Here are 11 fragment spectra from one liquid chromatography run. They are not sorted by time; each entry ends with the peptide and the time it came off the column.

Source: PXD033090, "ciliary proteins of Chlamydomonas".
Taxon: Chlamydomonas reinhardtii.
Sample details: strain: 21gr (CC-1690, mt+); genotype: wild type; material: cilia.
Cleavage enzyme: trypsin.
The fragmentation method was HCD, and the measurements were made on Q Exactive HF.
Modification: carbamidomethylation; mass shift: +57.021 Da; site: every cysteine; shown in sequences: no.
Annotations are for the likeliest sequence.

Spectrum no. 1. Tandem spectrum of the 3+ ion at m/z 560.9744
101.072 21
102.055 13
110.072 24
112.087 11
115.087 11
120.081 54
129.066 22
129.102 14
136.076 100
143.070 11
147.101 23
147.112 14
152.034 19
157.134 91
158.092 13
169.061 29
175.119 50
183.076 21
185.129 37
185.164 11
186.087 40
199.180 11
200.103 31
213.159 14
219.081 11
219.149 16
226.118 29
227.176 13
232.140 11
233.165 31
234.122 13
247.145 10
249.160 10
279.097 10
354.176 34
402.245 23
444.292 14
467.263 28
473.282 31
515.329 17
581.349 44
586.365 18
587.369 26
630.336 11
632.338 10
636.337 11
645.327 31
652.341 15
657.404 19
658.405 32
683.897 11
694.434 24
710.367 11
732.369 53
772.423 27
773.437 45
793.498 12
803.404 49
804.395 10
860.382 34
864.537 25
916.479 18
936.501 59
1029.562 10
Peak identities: [(175.119, "y1 +R"), (473.282, "y4 +QAV"), (645.327, "y6 +GD"), (732.369, "y7 +S"), (803.404, "y8 +A"), (916.479, "y9 +L"), (1029.562, "y10 +L"), (186.087, "b2 +GQ"), (652.341, "b6"), (169.061, "b2-NH3"), (158.092, "a2"), (354.176, "internal QPQ"), (467.263, "internal PQQL"), (101.072, "Imm-Q"), (112.087, "Imm-R-NH3")]
Proposed peptide: GQPQQLLLASGDQAVR, high
Elution time: 89.3 minutes

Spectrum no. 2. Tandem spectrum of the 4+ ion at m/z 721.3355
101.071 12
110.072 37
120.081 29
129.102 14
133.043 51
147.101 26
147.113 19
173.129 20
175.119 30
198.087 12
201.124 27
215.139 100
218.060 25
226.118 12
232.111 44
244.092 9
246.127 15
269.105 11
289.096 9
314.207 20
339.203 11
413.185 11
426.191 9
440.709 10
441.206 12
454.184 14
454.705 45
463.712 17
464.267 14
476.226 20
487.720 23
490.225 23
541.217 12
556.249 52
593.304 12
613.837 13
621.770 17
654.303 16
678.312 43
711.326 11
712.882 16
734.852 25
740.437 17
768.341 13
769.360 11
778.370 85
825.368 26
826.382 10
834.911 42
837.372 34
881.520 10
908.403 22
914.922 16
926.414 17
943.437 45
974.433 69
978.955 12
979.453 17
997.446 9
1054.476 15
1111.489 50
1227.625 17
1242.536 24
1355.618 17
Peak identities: [(175.119, "y1 +R"), (593.304, "y5"), (837.372, "y7 +DE"), (974.433, "y8 +H"), (487.720, "y8++"), (1111.489, "y9 +H"), (556.249, "y9++"), (1242.536, "y10 +M"), (621.770, "y10++"), (1355.618, "y11 +L"), (678.312, "y11++"), (734.852, "y12++ +I"), (778.370, "y13++ +S"), (834.911, "y14++ +L"), (914.922, "y15++ +C"), (943.437, "y16++ +G"), (978.955, "y17++ +A"), (454.184, "b4"), (541.217, "b5 +S"), (654.303, "b6 +L"), (711.326, "b7 +G"), (768.341, "b8 +G"), (825.368, "b9 +G"), (413.185, "b9++"), (926.414, "b10 +T"), (463.712, "b10++"), (997.446, "b11 +A"), (1054.476, "b12 +G"), (769.360, "y13-H2O++"), (908.403, "b10-H2O"), (454.705, "b10-H2O++"), (490.225, "b11-H2O++"), (133.043, "a1"), (232.111, "a2"), (426.191, "a4"), (173.129, "internal SL-CO"), (201.124, "internal SL"), (218.060, "internal GC"), (269.105, "internal MH"), (289.096, "internal AGC"), (314.207, "internal LSI"), (110.072, "Imm-H"), (120.081, "Imm-F"), (979.453, "y17++ isotope")]
Proposed peptide: CVGHSLGGGTAGCLSILMHHDEEFAAR, high
Elution time: 107.9 minutes

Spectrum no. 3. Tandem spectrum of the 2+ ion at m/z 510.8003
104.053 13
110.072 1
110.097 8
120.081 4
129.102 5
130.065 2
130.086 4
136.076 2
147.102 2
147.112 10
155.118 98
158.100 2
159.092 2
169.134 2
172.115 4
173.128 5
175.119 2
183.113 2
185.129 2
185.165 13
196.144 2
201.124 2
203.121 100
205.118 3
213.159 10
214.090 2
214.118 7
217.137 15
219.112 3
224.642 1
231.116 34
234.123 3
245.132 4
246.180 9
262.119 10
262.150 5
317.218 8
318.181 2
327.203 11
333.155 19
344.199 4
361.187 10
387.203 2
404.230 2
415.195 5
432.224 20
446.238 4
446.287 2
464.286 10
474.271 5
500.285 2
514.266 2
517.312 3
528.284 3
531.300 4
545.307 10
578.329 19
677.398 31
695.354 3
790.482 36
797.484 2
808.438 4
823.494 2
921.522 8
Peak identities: [(147.112, "y1 +K"), (246.180, "y2 +V"), (317.218, "y3 +A"), (464.286, "y4 +F"), (578.329, "y5 +N"), (677.398, "y6 +V"), (790.482, "y7 +I"), (921.522, "y8 +M"), (231.116, "b2 +VM"), (344.199, "b3 +I"), (129.102, "y1-H2O"), (130.086, "y1-NH3"), (203.121, "a2"), (185.165, "internal IV-CO"), (213.159, "internal IV"), (214.118, "internal VN"), (217.137, "internal MI-CO"), (219.112, "internal FA"), (234.123, "internal NF-CO"), (245.132, "internal MI"), (262.119, "internal NF"), (318.181, "internal FAV"), (327.203, "internal IVN"), (333.155, "internal NFA"), (361.187, "internal VNF"), (432.224, "internal VNFA"), (474.271, "internal IVNF"), (104.053, "Imm-M"), (120.081, "Imm-F")]
Proposed peptide: VMIVNFAVK, high
Elution time: 106.2 minutes

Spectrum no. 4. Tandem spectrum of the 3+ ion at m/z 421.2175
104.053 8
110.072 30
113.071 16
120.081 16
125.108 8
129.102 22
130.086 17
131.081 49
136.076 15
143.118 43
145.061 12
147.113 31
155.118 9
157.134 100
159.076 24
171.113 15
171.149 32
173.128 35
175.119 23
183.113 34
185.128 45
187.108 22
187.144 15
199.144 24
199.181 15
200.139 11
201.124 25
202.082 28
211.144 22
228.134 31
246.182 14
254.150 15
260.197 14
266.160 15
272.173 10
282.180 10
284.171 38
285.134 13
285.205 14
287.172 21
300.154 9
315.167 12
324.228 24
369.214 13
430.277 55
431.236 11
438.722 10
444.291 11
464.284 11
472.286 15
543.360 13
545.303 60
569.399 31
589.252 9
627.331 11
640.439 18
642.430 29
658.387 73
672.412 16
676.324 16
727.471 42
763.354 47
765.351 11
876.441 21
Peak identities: [(147.113, "y1 +K"), (284.171, "y2 +H"), (431.236, "y3 +F"), (676.324, "y5 +MN"), (763.354, "y6 +S"), (876.441, "y7 +L"), (438.722, "y7++"), (159.076, "b2 +AS"), (129.102, "y1-H2O"), (130.086, "y1-NH3"), (266.160, "y2-H2O"), (131.081, "a2"), (202.082, "internal SGG"), (228.134, "internal GGL"), (315.167, "internal SGGL"), (104.053, "Imm-M"), (110.072, "Imm-H"), (120.081, "Imm-F")]
Proposed peptide: ASGGLLSMNFHK, high
Elution time: 68.0 minutes

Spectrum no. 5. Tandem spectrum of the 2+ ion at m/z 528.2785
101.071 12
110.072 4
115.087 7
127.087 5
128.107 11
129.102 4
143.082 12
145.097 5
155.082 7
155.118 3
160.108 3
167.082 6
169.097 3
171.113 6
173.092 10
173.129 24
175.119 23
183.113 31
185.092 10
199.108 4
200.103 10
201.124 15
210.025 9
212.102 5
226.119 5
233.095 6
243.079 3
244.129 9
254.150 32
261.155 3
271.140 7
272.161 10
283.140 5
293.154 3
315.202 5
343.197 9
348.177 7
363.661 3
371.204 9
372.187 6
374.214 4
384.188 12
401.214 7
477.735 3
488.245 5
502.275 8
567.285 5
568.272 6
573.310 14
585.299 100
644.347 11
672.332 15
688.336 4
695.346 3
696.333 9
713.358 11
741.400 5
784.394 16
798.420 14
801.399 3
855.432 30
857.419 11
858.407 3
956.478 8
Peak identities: [(175.119, "y1 +R"), (401.214, "y3 +PE"), (488.245, "y4 +S"), (585.299, "y5 +P"), (293.154, "y5++"), (713.358, "y6 +Q"), (784.394, "y7 +A"), (855.432, "y8 +A"), (956.478, "y9 +T"), (201.124, "b2 +VT"), (272.161, "b3 +A"), (343.197, "b4 +A"), (384.188, "y3-NH3"), (567.285, "y5-H2O"), (568.272, "y5-NH3"), (695.346, "y6-H2O"), (696.333, "y6-NH3"), (348.177, "y6-H2O++"), (183.113, "b2-H2O"), (254.150, "b3-H2O"), (173.129, "a2"), (315.202, "a4"), (115.087, "internal AA-CO"), (143.082, "internal AA"), (145.097, "internal TA-CO"), (155.082, "internal TA-H2O"), (167.082, "internal PS-H2O"), (173.092, "internal TA"), (185.092, "internal PS"), (200.103, "internal AQ"), (226.119, "internal QP"), (244.129, "internal TAA"), (271.140, "internal AAQ"), (372.187, "internal TAAQ"), (101.071, "Imm-Q")]
Proposed peptide: VTAAQPSPER, high
Elution time: 7.1 minutes

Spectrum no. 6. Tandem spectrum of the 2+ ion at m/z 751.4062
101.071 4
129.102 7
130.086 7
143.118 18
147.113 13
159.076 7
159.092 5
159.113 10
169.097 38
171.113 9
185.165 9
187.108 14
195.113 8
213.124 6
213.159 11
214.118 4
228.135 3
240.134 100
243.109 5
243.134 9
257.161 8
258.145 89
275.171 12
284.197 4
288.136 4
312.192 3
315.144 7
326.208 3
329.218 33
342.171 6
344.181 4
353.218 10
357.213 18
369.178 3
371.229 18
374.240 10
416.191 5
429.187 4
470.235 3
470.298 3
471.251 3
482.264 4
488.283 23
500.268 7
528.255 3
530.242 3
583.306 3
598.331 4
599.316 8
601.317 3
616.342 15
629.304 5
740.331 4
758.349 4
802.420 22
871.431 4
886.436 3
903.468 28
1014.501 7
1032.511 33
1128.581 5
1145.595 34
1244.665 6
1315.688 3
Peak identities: [(147.113, "y1 +K"), (275.171, "y2 +Q"), (374.240, "y3 +V"), (488.283, "y4 +N"), (616.342, "y5 +Q"), (802.420, "y6 +W"), (903.468, "y7 +T"), (1032.511, "y8 +E"), (1145.595, "y9 +L"), (1244.665, "y10 +V"), (187.108, "b2 +VS"), (258.145, "b3 +A"), (357.213, "b4 +V"), (470.298, "b5 +L"), (129.102, "y1-H2O"), (130.086, "y1-NH3"), (257.161, "y2-H2O"), (471.251, "y4-NH3"), (599.316, "y5-NH3"), (886.436, "y7-NH3"), (1014.501, "y8-H2O"), (169.097, "b2-H2O"), (240.134, "b3-H2O"), (159.113, "a2"), (329.218, "a4"), (143.118, "internal AV-CO"), (159.076, "internal SA"), (171.113, "internal AV"), (185.165, "internal VL-CO"), (213.159, "internal VL"), (214.118, "internal NV"), (228.135, "internal VQ"), (243.109, "internal QN"), (243.134, "internal LE"), (284.197, "internal AVL"), (288.136, "internal TW"), (315.144, "internal WQ"), (344.181, "internal LET"), (371.229, "internal SAVL"), (416.191, "internal TWQ"), (429.187, "internal WQN"), (470.235, "internal QNVQ"), (528.255, "internal WQNV"), (101.071, "Imm-Q"), (159.092, "Imm-W")]
Proposed peptide: VSAVLETWQNVQK, high
Elution time: 95.1 minutes

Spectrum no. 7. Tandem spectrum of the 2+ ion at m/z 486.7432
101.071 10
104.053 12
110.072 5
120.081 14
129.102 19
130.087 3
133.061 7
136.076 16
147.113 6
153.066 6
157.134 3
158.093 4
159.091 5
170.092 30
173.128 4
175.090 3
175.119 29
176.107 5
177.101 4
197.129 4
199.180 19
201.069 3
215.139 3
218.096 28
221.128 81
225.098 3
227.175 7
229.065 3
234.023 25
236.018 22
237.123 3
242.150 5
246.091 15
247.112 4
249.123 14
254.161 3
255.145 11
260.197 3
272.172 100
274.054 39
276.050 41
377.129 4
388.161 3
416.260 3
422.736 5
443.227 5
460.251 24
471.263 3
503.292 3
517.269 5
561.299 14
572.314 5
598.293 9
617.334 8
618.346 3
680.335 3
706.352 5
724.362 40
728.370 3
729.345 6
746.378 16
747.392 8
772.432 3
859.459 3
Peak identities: [(175.119, "y1 +R"), (460.251, "y4 +PST"), (561.299, "y5 +T"), (724.362, "y6 +Y"), (249.123, "b2 +TF"), (158.093, "y1-NH3"), (443.227, "y4-NH3"), (706.352, "y6-H2O"), (221.128, "a2"), (120.081, "Imm-F"), (136.076, "Imm-Y")]
Proposed peptide: TFYTPSTR, high
Elution time: 21.8 minutes

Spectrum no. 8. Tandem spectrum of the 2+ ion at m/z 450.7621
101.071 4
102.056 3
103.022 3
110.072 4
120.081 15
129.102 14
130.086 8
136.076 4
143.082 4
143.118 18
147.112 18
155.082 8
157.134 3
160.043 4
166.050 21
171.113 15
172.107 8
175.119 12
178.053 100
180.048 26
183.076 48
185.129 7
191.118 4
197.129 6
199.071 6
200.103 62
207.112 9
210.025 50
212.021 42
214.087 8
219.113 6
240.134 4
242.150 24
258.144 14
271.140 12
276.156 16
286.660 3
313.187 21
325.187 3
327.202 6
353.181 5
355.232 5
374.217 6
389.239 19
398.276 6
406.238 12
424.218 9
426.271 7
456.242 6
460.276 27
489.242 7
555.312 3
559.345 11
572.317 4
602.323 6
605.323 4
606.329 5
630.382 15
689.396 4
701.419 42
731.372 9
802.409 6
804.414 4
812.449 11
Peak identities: [(147.112, "y1 +K"), (276.156, "y2 +E"), (389.239, "y3 +L"), (460.276, "y4 +A"), (559.345, "y5 +V"), (630.382, "y6 +A"), (701.419, "y7 +A"), (200.103, "b2 +AQ"), (271.140, "b3 +A"), (129.102, "y1-H2O"), (130.086, "y1-NH3"), (258.144, "y2-H2O"), (812.449, "y8-NH3"), (406.238, "y8-H2O++"), (183.076, "b2-NH3"), (424.218, "b5-NH3"), (172.107, "a2"), (242.150, "internal AAV"), (313.187, "internal AAVA"), (355.232, "internal AVAL"), (101.071, "Imm-Q"), (102.056, "Imm-E")]
Proposed peptide: AQAAVALEK, high
Elution time: 12.0 minutes

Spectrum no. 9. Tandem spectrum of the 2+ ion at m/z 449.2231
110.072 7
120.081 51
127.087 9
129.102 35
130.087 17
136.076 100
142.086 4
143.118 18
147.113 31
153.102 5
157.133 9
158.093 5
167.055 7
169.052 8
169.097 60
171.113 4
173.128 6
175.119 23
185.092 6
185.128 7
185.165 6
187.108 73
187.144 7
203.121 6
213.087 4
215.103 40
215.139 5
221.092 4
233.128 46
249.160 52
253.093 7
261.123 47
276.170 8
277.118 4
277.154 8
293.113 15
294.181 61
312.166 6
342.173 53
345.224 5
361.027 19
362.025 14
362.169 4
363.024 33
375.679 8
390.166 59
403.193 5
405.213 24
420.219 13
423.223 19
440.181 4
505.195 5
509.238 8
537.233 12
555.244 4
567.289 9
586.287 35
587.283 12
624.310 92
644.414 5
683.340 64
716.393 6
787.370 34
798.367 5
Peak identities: [(147.113, "y1 +K"), (294.181, "y2 +F"), (423.223, "y3 +E"), (586.287, "y4 +Y"), (683.340, "y5 +P"), (342.173, "y5++"), (798.367, "y6 +D"), (215.103, "b2 +VD"), (129.102, "y1-H2O"), (130.087, "y1-NH3"), (276.170, "y2-H2O"), (277.154, "y2-NH3"), (405.213, "y3-H2O"), (187.108, "a2"), (185.092, "internal DP-CO"), (213.087, "internal DP"), (233.128, "internal PY-CO"), (261.123, "internal PY"), (277.118, "internal EF"), (293.113, "internal YE"), (390.166, "internal PYE"), (440.181, "internal YEF"), (505.195, "internal DPYE"), (537.233, "internal PYEF"), (120.081, "Imm-F"), (136.076, "Imm-Y")]
Proposed peptide: VDPYEFK, high
Elution time: 33.7 minutes

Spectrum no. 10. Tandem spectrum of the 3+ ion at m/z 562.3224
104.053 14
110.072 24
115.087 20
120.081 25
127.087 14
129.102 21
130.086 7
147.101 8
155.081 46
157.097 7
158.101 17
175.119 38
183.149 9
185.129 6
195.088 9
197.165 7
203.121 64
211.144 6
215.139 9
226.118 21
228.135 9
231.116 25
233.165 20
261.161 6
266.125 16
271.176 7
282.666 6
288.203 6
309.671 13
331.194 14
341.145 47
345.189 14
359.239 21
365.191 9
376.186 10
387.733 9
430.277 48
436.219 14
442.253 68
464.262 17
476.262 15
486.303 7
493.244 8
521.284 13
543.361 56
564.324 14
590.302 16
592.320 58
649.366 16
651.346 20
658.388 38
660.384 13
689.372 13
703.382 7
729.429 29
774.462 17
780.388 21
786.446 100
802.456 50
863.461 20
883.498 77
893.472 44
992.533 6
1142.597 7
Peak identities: [(175.119, "y1 +R"), (288.203, "y2 +L"), (359.239, "y3 +A"), (430.277, "y4 +A"), (543.361, "y5 +L"), (658.388, "y6 +D"), (729.429, "y7 +A"), (786.446, "y8 +G"), (883.498, "y9 +P"), (442.253, "y9++"), (157.097, "b2 +GV"), (228.135, "b3 +A"), (464.262, "b5 +VH"), (521.284, "b6 +G"), (592.320, "b7 +A"), (689.372, "b8 +P"), (345.189, "b8++"), (802.456, "b9 +L"), (1142.597, "b13"), (271.176, "y2-NH3"), (129.102, "a2"), (564.324, "a7"), (774.462, "a9"), (127.087, "internal PG-CO"), (155.081, "internal PG"), (183.149, "internal PL-CO"), (185.129, "internal LA"), (195.088, "internal HG"), (211.144, "internal PL"), (226.118, "internal GAP"), (266.125, "internal HGA"), (341.145, "internal PGAD"), (365.191, "internal AVHG"), (110.072, "Imm-H")]
Proposed peptide: GVAVHGAPLPGADLAALR, high
Elution time: 108.2 minutes

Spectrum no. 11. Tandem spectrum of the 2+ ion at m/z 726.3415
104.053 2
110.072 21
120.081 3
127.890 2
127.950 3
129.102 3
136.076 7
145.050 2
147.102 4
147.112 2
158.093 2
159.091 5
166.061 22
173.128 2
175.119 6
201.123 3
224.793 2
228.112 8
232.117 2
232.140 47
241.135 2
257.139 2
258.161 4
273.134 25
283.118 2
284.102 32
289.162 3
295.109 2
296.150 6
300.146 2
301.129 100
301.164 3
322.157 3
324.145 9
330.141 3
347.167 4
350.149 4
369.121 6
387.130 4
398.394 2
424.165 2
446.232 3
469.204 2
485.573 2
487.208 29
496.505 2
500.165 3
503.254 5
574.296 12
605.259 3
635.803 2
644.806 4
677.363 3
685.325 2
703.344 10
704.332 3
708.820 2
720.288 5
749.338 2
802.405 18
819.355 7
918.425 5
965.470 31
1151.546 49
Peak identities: [(175.119, "y1 +R"), (232.140, "y2 +G"), (347.167, "y3 +D"), (446.232, "y4 +V"), (503.254, "y5 +G"), (574.296, "y6 +A"), (703.344, "y7 +E"), (802.405, "y8 +V"), (965.470, "y9 +Y"), (1151.546, "y10 +W"), (644.806, "y11++ +H"), (301.129, "b2 +YH"), (487.208, "b3 +W"), (749.338, "b5 +YV"), (158.093, "y1-NH3"), (330.141, "y3-NH3"), (685.325, "y7-H2O"), (635.803, "y11-H2O++"), (283.118, "b2-H2O"), (273.134, "a2"), (296.150, "internal HW-CO"), (322.157, "internal WY-CO"), (324.145, "internal HW"), (350.149, "internal WY"), (110.072, "Imm-H"), (136.076, "Imm-Y"), (159.091, "Imm-W")]
Proposed peptide: YHWYVEAGVDGR, high
Elution time: 67.5 minutes